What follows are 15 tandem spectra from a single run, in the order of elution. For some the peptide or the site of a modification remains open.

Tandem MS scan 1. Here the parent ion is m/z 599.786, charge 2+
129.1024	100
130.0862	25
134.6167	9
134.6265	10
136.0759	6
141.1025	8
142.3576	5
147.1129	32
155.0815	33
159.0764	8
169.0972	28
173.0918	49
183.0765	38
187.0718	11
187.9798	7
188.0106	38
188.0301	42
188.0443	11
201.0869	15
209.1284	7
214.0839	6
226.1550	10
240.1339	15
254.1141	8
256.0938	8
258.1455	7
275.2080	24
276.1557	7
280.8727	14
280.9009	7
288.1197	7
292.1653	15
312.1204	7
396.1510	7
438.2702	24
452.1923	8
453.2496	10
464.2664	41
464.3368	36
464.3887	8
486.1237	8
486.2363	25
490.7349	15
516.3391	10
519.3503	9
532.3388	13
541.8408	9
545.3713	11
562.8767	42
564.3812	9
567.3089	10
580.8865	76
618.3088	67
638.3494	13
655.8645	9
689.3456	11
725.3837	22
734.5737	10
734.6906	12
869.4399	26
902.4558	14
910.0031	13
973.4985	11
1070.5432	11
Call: EAEGSSAEYKK, probability 99%
Marked peaks:
mz,ion
129.1024,y1-H2O
173.0918,a2
183.0765,b2-H2O
147.1129,y1
869.4399,y8
130.0862,y1-NH3
275.2080,y2
438.2702,y3
725.3837,y6
201.0869,b2
490.7349,y9-H2O++
638.3494,y5
567.3089,y4
288.1197,int SAE
312.1204,b3-H2O
136.0759,immonium Y

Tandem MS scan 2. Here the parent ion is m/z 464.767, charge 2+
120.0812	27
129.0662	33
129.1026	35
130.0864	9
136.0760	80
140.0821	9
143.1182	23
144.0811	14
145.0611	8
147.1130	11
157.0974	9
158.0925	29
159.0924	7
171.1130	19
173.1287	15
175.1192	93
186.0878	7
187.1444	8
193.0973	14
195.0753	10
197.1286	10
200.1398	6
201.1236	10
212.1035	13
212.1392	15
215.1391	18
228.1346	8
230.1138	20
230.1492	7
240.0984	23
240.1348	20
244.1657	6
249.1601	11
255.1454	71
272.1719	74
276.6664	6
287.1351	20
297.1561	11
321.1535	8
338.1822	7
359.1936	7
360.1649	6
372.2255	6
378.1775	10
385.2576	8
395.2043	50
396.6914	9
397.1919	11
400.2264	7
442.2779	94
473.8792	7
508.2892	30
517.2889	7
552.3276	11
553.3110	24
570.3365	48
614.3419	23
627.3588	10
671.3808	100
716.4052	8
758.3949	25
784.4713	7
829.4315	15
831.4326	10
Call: GSITQGIPR, probability 99%
Marked peaks:
mz,ion
671.3808,y6
442.2779,y4
175.1192,y1
272.1719,y2
255.1454,y2-NH3
570.3365,y5
158.0925,y1-NH3
553.3110,y5-NH3
143.1182,int GI-CO
287.1351,int TQG
240.1348,b3-H2O
230.1138,int TQ
171.1130,int GI
215.1391,int IT
173.1287,int SI-CO
212.1035,int TQ-H2O
201.1236,int SI
197.1286,int IT-H2O
385.2576,y3
145.0611,b2
187.1444,int IT-CO
186.0878,int QG
230.1492,a3
359.1936,b4
784.4713,y7

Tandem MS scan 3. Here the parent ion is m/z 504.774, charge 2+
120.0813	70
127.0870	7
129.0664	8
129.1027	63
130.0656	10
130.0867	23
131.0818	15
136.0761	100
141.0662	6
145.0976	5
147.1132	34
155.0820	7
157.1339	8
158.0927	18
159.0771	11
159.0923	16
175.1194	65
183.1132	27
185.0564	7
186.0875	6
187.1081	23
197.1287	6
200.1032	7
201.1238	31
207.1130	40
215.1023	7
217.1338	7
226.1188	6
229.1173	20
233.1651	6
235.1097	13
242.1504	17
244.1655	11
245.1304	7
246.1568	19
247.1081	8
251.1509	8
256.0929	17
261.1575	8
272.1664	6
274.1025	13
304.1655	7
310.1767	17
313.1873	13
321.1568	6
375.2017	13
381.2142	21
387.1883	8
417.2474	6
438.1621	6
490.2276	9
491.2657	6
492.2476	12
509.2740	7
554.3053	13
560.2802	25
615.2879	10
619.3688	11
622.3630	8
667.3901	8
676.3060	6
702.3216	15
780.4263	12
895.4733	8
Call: IDSALQAYK, probability 99%
Marked peaks:
mz,ion
136.0761,immonium Y
129.1027,y1-H2O
147.1132,y1
201.1238,a2
130.0867,y1-NH3
381.2142,y3
229.1173,b2
256.0929,int DSA-H2O
310.1767,y2
274.1025,int DSA
313.1873,int ALQ
492.2476,y4-NH3
780.4263,y7
387.1883,b4
622.3630,y5
509.2740,y4
491.2657,y4-H2O

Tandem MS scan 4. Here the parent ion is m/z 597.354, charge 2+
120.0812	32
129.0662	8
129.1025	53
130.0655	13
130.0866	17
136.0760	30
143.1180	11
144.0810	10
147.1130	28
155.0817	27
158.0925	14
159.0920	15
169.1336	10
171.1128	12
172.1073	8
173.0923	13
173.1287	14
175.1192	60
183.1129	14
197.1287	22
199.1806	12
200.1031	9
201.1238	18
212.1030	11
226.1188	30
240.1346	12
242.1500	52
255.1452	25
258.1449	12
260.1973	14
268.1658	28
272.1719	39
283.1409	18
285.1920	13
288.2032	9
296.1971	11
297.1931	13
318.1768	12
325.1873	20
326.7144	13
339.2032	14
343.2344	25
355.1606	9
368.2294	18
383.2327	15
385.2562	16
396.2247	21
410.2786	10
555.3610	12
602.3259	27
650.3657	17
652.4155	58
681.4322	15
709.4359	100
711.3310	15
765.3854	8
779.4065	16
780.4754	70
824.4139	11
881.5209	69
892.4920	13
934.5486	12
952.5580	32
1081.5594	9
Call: AGLATAGPGLLPR, probability 99%
Marked peaks:
mz,ion
709.4359,y7
780.4754,y8
881.5209,y9
175.1192,y1
652.4155,y6
242.1500,b3
272.1719,y2
952.5580,y10
226.1188,int AGP
268.1658,int PGL
155.0817,int GP
255.1452,y2-NH3
396.2247,b5-H2O
325.1873,int GPGL
368.2294,y3-NH3
283.1409,int AGPG
385.2562,y3
158.0925,y1-NH3
326.7144,y6++
173.0923,int AT
555.3610,y5
171.1128,int GL
934.5486,y10-H2O
212.1030,int GPG
143.1180,int GL-CO
129.0662,b2

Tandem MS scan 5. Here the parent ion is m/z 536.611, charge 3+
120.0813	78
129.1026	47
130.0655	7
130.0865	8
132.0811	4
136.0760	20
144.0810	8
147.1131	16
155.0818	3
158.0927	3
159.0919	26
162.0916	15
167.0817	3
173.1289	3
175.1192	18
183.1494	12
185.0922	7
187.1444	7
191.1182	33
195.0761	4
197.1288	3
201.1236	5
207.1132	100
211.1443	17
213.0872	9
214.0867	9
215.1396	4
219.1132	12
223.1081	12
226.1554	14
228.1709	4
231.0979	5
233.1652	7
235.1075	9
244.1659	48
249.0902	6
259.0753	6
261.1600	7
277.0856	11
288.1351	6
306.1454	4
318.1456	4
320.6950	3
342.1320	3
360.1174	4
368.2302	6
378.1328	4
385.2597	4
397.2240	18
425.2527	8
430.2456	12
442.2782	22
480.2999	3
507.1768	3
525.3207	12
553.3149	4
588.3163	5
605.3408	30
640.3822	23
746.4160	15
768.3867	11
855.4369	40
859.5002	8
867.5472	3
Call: SFM[Oxidation]ETEVKPLWPK, probability 99%
Marked peaks:
mz,ion
207.1132,a2
120.0813,immonium F
244.1659,y2
129.1026,y1-H2O
159.0919,immonium W
640.3822,y5
397.2240,int PLW
211.1443,int PL
147.1131,y1
226.1554,y2-H2O
525.3207,y4-H2O
430.2456,y3
183.1494,int PL-CO
277.0856,int M[Oxidation]E
213.0872,int ET-H2O
235.1075,b2
130.0865,y1-NH3
259.0753,int M[Oxidation]E-H2O
249.0902,int M[Oxidation]E-CO
231.0979,int ET
228.1709,int VK
378.1328,int M[Oxidation]ET
318.1456,b3-CH4SO
867.5472,y7
507.1768,int M[Oxidation]ETE
320.6950,y5++

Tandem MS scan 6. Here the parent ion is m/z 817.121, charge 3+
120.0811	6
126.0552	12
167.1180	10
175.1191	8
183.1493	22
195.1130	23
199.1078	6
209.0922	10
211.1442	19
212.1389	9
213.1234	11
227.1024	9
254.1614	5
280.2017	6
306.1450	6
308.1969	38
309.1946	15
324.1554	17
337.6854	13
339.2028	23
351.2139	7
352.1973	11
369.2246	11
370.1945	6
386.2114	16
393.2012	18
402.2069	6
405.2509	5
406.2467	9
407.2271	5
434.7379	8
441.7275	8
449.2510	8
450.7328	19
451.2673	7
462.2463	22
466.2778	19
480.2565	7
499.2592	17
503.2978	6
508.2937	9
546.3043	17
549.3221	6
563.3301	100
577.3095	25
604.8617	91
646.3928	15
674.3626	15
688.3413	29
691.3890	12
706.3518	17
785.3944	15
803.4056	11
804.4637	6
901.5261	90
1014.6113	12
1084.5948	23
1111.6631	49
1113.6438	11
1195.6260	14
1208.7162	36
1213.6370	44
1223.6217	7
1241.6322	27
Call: EPPRPEPPPPFPPLPLQPPPPR, probability 99%
Marked peaks:
mz,ion
563.3301,y5
604.8617,y11++
901.5261,y8
1111.6631,y10
1213.6370,a11
308.1969,int PPL
1208.7162,y11
688.3413,b6-H2O
1241.6322,b11
577.3095,b5
339.2028,int PLQ
195.1130,int PP
183.1493,int PL-CO
462.2463,b4-H2O
450.7328,b8++
211.1442,int PL
466.2778,y4
393.2012,b7-H2O++
706.3518,b6
499.2592,b9++
546.3043,y5-NH3
324.1554,b3
646.3928,int PPLPLQ
785.3944,b7-H2O
674.3626,y6-NH3
337.6854,y6-NH3++
1014.6113,y9
691.3890,y6
352.1973,y3-NH3
369.2246,y3
803.4056,b7
209.0922,b2-H2O
167.1180,int PP-CO
227.1024,b2
175.1191,y1
441.7275,b8-H2O++
449.2510,y4-NH3
1223.6217,b11-H2O
451.2673,y8++
351.2139,y3-H2O
480.2565,b4
120.0811,immonium F
306.1450,b3-H2O
402.2069,b7++
199.1078,a2
254.1614,y2-H2O
405.2509,int PPLP

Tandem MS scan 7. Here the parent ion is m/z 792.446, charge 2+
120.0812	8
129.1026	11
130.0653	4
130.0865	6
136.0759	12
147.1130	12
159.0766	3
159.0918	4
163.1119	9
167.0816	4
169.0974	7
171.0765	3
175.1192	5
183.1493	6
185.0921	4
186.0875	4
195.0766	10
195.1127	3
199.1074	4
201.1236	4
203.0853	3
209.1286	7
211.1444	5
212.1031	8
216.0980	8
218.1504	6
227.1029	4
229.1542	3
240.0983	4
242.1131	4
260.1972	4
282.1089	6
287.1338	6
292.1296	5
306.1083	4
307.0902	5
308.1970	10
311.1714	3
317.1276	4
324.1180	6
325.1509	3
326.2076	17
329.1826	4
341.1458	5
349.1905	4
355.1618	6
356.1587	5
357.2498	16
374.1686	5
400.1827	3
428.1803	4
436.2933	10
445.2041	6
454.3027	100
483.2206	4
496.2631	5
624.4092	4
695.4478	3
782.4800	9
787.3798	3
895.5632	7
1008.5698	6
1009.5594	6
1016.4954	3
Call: ASTNAMLISAGLPPLK, probability 99%
Marked peaks:
mz,ion
454.3027,y4
357.2498,y3
147.1130,y1
129.1026,y1-H2O
308.1970,int LPP
436.2933,y4-H2O
782.4800,y8
216.0980,int TN
895.5632,y9
130.0865,y1-NH3
445.2041,b5
287.1338,int TNA
183.1493,int LP-CO
356.1587,b4-H2O
211.1444,int LP
374.1686,b4
186.0875,int NA
242.1131,b3-H2O
260.1972,y2
428.1803,b5-NH3
317.1276,int NAM
624.4092,y6
329.1826,int ISAG
201.1236,int IS
203.0853,int AM
159.0766,b2
695.4478,y7
195.1127,int PP
Apparently also in the isolation window: NPEQVDLYQFMAK [z=2] - b2 212.1031, y2 218.1504, b3 341.1458, y3 349.1905, y4 496.2631, y6 787.3798

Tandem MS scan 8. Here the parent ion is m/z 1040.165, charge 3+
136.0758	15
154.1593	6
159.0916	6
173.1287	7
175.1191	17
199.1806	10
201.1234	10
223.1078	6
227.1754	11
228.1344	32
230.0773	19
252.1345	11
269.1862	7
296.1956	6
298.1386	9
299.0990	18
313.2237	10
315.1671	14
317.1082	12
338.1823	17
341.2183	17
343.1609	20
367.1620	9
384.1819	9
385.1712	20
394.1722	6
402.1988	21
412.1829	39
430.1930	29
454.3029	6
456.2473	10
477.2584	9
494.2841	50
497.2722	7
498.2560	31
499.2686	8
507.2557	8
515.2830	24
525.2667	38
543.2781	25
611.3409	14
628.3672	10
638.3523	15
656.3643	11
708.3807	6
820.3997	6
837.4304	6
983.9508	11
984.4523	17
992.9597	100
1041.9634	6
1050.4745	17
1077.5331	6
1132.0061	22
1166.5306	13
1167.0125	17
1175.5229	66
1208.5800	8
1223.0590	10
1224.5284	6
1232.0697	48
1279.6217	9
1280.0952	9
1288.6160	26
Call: LSDGGLLLSYDGSSYTTYMKEEVDRYR, probability 99%
Marked peaks:
mz,ion
992.9597,y16++
1175.5229,y19++
494.2841,y3
1232.0697,y20++
412.1829,b5-H2O
525.2667,b6-H2O
228.1344,int GGL
430.1930,b5
1288.6160,y21++
543.2781,b6
515.2830,a6
1132.0061,y18++
402.1988,a5
343.1609,int DGGL
230.0773,int DGG
341.2183,int GGLL
175.1191,y1
338.1823,y2
984.4523,y16-NH3++
1050.4745,y17++
1167.0125,y19-NH3++
136.0758,immonium Y
638.3523,b7-H2O
317.1082,int SDGG
227.1754,int LL
656.3643,b7
983.9508,y16-H2O++
199.1806,int LL-CO
628.3672,a7
1223.0590,y20-H2O++
201.1234,b2
1280.0952,y21-NH3++
477.2584,y3-NH3
298.1386,b3-H2O
1208.5800,y9-NH3
173.1287,a2
1077.5331,y8-NH3
837.4304,y6
1041.9634,y17-NH3++
820.3997,y6-NH3
708.3807,y5

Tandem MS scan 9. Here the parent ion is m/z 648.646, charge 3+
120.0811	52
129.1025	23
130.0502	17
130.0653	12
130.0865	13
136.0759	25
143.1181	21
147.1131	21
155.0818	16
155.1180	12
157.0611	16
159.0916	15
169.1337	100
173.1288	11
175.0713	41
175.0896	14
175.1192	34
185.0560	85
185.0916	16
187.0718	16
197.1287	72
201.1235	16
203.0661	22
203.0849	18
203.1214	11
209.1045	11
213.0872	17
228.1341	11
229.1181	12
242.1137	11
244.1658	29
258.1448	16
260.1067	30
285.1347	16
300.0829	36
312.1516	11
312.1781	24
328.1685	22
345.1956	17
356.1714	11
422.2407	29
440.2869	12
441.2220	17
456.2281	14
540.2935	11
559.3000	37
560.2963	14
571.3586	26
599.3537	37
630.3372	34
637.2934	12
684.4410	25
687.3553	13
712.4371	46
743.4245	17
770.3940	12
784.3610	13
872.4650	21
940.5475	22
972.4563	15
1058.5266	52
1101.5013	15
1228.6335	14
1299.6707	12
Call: DSDPVMAGIGEEIAHFQK, probability 99%
Marked peaks:
mz,ion
185.0560,b2-H2O
120.0811,immonium F
1058.5266,y9
175.0713,a2
559.3000,y4
300.0829,b3-H2O
630.3372,y5
260.1067,int MAG
422.2407,y3
129.1025,y1-H2O
203.0661,b2
328.1685,int PVM
872.4650,y7
147.1131,y1
743.4245,y6
258.1448,y2-NH3
1228.6335,y11
456.2281,int PVMAG
130.0865,y1-NH3
1299.6707,y12
228.1341,int GIG
356.1714,int AHF

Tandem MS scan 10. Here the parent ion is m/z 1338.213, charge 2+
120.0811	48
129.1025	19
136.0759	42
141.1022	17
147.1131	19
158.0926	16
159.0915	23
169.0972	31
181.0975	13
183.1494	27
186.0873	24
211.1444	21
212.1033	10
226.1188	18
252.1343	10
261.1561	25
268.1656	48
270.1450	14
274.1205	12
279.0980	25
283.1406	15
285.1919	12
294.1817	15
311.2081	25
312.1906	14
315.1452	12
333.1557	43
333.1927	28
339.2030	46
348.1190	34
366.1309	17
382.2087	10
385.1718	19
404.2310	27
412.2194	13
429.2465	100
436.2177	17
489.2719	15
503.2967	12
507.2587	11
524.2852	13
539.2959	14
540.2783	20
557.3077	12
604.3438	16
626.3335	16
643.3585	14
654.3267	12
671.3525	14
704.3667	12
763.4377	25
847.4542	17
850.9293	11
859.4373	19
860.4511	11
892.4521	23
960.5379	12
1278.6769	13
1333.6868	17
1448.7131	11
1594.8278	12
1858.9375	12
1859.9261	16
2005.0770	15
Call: NAFPLGAPTLVTSQATTLSTFQPANK, probability 90%
Marked peaks:
mz,ion
429.2465,y4
268.1656,int PLG
120.0811,immonium F
339.2030,int PLGA
333.1557,b3
261.1561,y2
186.0873,b2
892.4521,y8
540.2783,y5-NH3
129.1025,y1-H2O
147.1131,y1
226.1188,int GAP
847.4542,y16++
158.0926,a2
283.1406,int PAN
2005.0770,y19
294.1817,int PTL-H2O
270.1450,int APT
671.3525,b7
312.1906,int PTL
643.3585,a7
1278.6769,y12
412.2194,y4-NH3
1594.8278,y15
557.3077,y5
654.3267,b7-NH3
704.3667,y6
315.1452,b3-H2O
252.1343,int APT-H2O

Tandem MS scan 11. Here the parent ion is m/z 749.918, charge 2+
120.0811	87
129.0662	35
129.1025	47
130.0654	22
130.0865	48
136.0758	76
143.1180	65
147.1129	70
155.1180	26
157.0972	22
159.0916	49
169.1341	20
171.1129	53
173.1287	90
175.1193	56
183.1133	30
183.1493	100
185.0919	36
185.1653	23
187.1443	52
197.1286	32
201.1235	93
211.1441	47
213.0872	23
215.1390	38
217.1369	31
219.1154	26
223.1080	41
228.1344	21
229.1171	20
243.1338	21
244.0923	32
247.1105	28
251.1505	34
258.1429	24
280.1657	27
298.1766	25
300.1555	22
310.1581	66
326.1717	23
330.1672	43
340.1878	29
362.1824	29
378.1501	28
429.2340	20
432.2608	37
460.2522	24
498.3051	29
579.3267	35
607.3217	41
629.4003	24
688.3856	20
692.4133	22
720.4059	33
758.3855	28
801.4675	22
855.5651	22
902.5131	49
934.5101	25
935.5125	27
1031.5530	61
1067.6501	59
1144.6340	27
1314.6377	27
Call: GLSPLETLQQWVK, probability 99%
Marked peaks:
mz,ion
147.1129,y1
143.1180,a2
1031.5530,y8
171.1129,b2
159.0916,immonium W
902.5131,y7
130.0865,y1-NH3
129.1025,y1-H2O
432.2608,y3
340.1878,int PLE
1144.6340,y9
280.1657,int LSP-H2O
298.1766,int LSP
258.1429,b3
801.4675,y6
688.3856,y5

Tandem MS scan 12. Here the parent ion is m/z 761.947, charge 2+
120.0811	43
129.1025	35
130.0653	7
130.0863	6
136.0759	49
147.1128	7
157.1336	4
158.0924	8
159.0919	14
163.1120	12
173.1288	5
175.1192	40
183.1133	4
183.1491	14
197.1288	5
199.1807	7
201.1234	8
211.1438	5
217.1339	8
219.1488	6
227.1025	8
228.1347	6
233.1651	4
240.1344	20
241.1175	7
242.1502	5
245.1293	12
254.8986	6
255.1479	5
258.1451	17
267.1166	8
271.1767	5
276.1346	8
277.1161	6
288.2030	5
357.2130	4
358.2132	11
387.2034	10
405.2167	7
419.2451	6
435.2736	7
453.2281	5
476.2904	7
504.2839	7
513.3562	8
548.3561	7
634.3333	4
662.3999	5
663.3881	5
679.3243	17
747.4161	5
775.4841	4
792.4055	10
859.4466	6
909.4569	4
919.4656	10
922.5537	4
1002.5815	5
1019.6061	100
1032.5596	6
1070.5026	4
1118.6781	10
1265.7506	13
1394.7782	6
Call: KEFVPFLLNFLR, probability 99%
Marked peaks:
mz,ion
1019.6061,y8
120.0811,immonium F
175.1192,y1
240.1344,b2-H2O
258.1451,b2
1265.7506,y10
245.1293,int PF
358.2132,int PFL
387.2034,b3-H2O
1118.6781,y9
217.1339,int PF-CO
158.0924,y1-NH3
476.2904,a4
435.2736,y3
405.2167,b3
241.1175,b2-NH3
504.2839,b4
1394.7782,y11
228.1347,int LN
197.1288,int VP
1002.5815,y8-NH3
662.3999,y5
288.2030,y2
271.1767,y2-NH3
775.4841,y6
922.5537,y7

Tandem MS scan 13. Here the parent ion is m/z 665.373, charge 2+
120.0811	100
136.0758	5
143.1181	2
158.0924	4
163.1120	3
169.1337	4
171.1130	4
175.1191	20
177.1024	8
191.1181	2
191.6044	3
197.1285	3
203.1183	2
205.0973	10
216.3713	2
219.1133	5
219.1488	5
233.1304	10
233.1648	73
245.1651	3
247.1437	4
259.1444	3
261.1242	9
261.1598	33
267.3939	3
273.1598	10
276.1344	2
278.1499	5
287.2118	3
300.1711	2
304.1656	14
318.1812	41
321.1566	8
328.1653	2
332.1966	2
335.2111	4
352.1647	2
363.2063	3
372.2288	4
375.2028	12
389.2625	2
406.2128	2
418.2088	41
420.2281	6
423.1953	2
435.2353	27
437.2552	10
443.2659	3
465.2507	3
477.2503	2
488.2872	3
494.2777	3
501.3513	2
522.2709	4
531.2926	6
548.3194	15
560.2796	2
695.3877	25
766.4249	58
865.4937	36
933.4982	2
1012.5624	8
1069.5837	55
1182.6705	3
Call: FLGFVAFLPYR, probability 99%
Marked peaks:
mz,ion
120.0811,immonium F
233.1648,a2
766.4249,y6
1069.5837,y9
318.1812,b3
418.2088,y3-NH3
865.4937,y7
261.1598,b2
435.2353,y3
695.3877,y5
175.1191,y1
548.3194,y4
304.1656,int GFV
375.2028,y6-NH3++
205.0973,int GF
233.1304,int PY-CO
437.2552,a4
261.1242,int PY
177.1024,int GF-CO
1012.5624,y8
321.1566,y2-NH3
531.2926,y4-NH3
219.1488,int FV-CO
219.1133,int AF
136.0758,immonium Y
171.1130,int LG
158.0924,y1-NH3
247.1437,int FV
1182.6705,y10
465.2507,b4
143.1181,int LG-CO
300.1711,b3-H2O
191.1181,int AF-CO
332.1966,int AFL

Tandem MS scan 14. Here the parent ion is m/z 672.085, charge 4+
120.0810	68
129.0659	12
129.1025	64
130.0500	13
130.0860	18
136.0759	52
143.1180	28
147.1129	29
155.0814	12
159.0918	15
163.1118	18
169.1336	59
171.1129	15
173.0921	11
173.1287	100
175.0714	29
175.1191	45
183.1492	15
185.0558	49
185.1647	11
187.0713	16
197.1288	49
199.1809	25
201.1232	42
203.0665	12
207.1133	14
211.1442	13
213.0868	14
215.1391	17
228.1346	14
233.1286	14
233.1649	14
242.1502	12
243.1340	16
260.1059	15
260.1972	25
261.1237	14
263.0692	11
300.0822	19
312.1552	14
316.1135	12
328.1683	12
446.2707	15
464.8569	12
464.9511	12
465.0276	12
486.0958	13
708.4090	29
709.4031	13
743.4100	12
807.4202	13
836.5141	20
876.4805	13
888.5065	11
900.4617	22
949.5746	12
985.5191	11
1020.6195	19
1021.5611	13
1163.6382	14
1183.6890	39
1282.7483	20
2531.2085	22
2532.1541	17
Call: DSDPVMAGIGEEIAHFQKELEELK, probability 90%
Marked peaks:
mz,ion
120.0810,immonium F
129.1025,y1-H2O
185.0558,b2-H2O
175.0714,a2
147.1129,y1
260.1972,y2
900.4617,y15++
300.0822,b3-H2O
130.0860,y1-NH3
260.1059,int MAG
312.1552,int DPV
1163.6382,y9
228.1346,int GIG
328.1683,int PVM
203.0665,b2
316.1135,int GEE
242.1502,int AGI
888.5065,y7
985.5191,y17++

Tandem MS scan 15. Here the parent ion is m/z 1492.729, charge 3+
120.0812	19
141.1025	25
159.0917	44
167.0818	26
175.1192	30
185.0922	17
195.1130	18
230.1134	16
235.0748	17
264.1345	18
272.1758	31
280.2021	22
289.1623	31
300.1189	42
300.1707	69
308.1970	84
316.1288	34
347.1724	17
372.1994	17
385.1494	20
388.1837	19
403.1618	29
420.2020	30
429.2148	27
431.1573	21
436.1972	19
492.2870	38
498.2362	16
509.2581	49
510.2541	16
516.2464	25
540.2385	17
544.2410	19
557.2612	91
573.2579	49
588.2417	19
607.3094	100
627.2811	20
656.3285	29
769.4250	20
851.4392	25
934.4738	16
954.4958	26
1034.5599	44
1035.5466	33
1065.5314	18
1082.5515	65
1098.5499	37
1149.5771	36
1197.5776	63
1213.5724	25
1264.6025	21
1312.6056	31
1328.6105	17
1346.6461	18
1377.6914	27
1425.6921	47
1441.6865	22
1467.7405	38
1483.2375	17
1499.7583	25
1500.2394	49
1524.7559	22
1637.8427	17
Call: LWESMSTQAFLPSPPLPSDM[Oxidation]LTYTELVLDDQGQLVHMNR, probability 80%; LWESM[Oxidation]STQAFLPSPPLPSDMLTYTELVLDDQGQLVHMNR, probability 10%
Same sequence; the site is what is uncertain.
Marked peaks (first sequence):
mz,ion
607.3094,int PPLPSD
557.2612,y4
308.1970,int PPL
300.1707,b2
1082.5515,y9
1197.5776,y10
1425.6921,y12
159.0917,immonium W
300.1189,int PSD
316.1288,int WE
289.1623,y2
272.1758,a2
1312.6056,y11
175.1192,y1
420.2020,y3
656.3285,y5
403.1618,int WES
429.2148,b3
954.4958,y8
167.0818,int PS-H2O
516.2464,b4
1524.7559,y13
385.1494,int WES-H2O
388.1837,int STQA
120.0812,immonium F
195.1130,int PP
1065.5314,y9-NH3
1637.8427,y14
347.1724,int QAF
185.0922,int PS
540.2385,y4-NH3
498.2362,b4-H2O
934.4738,y16++
510.2541,int PLPSD
230.1134,int TQ

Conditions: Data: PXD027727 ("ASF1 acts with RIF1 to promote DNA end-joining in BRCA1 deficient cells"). The biological source of the sample is Homo sapiens. Sample conditions: strain: HEK293T; material: cells; genotype: overexpression of SFB-tagged ASF1A; treatment: bait: SFB-ASF1A; extract: tandem affinity purification. The protease here was trypsin. Data were collected with HCD fragmentation on Q Exactive HF.